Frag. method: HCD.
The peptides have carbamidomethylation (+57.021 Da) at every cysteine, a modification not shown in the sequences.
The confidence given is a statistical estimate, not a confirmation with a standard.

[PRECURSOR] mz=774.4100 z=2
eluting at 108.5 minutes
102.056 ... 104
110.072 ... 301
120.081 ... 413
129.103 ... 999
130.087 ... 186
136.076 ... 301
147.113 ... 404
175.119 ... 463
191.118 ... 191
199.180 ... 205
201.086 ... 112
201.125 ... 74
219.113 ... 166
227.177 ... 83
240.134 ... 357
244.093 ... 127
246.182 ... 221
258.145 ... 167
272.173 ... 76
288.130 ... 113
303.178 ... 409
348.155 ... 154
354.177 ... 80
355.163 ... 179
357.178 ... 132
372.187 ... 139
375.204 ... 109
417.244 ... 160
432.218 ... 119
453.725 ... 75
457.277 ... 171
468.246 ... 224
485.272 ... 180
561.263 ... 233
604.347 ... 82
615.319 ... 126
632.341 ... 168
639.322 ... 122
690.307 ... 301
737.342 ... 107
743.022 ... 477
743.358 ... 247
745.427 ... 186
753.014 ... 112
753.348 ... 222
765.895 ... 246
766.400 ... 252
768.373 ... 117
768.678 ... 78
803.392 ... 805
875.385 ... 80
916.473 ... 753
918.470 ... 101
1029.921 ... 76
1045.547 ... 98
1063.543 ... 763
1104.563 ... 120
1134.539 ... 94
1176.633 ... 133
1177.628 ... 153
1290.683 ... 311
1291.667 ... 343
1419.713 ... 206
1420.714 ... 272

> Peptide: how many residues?
It has 12 residues.

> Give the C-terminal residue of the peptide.
Arginine, R.

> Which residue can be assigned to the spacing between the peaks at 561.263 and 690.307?
The gap amounts to 129.044; the matching residue is glutamate (E) at residue mass 129.043.

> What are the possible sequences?
KENLFILEEEQR
Confidence: secure

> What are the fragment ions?
803.392 y6; 1063.543 y8; 916.473 y7; 175.119 y1; 120.081 imm(F); 303.178 y2; 240.134 b2-H2O; 690.307 y5; 1420.714 y11 isotope; 766.400 p-NH3++ isotope; 765.895 p-NH3++; 561.263 y4; 468.246 b4-NH3; 1419.713 y11; 199.180 IL-CO internal; 745.427 b6; 485.272 b4; 355.163 b3-NH3; 457.277 a4; 632.341 b5; 258.145 b2; 1177.628 y9 isotope; 372.187 b3; 1176.633 y9; 357.178 ENL internal; 244.093 EN internal; 615.319 b5-NH3; 432.218 y3; 375.204 NLF internal; 102.056 imm(E); 227.177 IL internal; 604.347 a5; 354.177 b3-H2O

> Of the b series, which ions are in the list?
b2, b3, b4, b5 and b6.

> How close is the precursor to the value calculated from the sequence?
Compared with the calculated m/z (774.4068), the error amounts to +4.1 ppm.

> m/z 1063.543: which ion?
m/z 1063.543 is assigned as y8, that is, the last 8 residues (FILEEEQR), charge 1+.